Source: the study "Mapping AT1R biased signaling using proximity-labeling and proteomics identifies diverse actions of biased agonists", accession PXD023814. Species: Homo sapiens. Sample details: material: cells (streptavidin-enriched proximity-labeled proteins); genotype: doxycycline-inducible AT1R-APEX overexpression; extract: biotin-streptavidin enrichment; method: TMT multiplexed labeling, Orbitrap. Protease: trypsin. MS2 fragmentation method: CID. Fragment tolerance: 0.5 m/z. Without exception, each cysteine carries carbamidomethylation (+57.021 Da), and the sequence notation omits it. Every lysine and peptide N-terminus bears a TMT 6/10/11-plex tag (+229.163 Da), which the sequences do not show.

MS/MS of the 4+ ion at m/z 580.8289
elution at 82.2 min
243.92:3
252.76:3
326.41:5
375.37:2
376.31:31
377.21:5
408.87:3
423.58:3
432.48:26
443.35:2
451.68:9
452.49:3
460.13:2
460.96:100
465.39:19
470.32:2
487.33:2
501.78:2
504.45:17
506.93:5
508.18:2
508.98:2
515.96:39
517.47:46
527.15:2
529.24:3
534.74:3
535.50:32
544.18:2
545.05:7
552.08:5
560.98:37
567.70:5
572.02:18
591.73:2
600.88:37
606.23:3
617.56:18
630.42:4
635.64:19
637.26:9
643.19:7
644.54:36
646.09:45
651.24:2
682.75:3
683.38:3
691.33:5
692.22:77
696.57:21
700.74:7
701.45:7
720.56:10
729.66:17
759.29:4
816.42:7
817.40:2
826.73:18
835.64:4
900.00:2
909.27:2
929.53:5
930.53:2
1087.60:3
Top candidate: TWIEGLTGLSIGPDFQK - 99%
Mods: only the fixed ones
Formula: C102[13C]8H172N22[15N]2O30
Matched intensity: 83%
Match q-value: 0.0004
Protein's organism: Homo sapiens
Observed mass: 2319.286 Da
Ion assignments:
* 460.96 = y6^2+
* 692.22 = b11-18^2+
* 517.47 = b2 or y7^2+
* 646.09 = y10^2+
* 515.96 = b7^2+
* 600.88 = b9^2+
* 560.98 = y8^2+
* 644.54 = b10^2+
* 535.50 = b8-18^2+
* 376.31 = y1
* 432.48 = y5^2+
* 696.57 = y11^2+
* 465.39 = b6^2+
* 635.64 = b10-18^2+
* 617.56 = y9^2+
* 826.73 = b14-18^2+
* 729.66 = b12^2+
* 504.45 = y2
* 720.56 = b12-18^2+
* 637.26 = y10-18^2+ or y10-17^2+
* 816.42 = b5
* 929.53 = b6
* 377.21 = y1 isotope
* 835.64 = b14^2+
* 630.42 = b3
* 252.76 = y2^2+
* 1087.60 = b8
* 817.40 = b5 isotope
* 930.53 = b6 isotope